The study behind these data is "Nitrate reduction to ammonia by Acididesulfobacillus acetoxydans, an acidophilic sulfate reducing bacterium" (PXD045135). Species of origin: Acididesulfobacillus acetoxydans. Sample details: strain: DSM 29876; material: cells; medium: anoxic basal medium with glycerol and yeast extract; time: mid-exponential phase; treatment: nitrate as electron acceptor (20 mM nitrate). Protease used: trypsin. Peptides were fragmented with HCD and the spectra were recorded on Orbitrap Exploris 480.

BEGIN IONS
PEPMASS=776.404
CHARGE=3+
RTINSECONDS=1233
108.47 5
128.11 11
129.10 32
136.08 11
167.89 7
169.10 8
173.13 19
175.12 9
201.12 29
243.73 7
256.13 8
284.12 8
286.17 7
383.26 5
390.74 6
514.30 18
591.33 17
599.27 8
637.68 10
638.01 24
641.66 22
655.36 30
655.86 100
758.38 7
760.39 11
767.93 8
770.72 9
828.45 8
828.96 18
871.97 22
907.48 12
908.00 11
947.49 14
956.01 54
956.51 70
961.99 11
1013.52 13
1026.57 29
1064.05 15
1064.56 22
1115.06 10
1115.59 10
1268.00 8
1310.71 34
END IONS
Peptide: VTTDPASGIEIQNIQGHSFKGK (prob. 90%)
Formula: C101H163N29O34
Calculated mass: 2326.1917 Da
Intensity explained: 43%
Protein: Exopolysaccharide biosynthesis protein (DEACI_2536, A0A8S0XC12)
Measured neutral mass: 2326.190 Da
Order not shown by the fragments: V1-T2, G8-Q12, N13-K22
Peak annotations: 1115.59: y10 | 828.45: y15++ | 871.97: y16++ | 907.48: y17++ | 956.01: y18++ | 1013.52: y19++ | 1064.05: y20++ | 201.12: b2 | 129.10: y1-H2O | 947.49: y18-NH3++ | 173.13: a2 | 770.72: p-NH3+++ | 256.13: int. PAS | 284.12: int. DPA | 956.51: y18++ isotope | 1064.56: y20++ isotope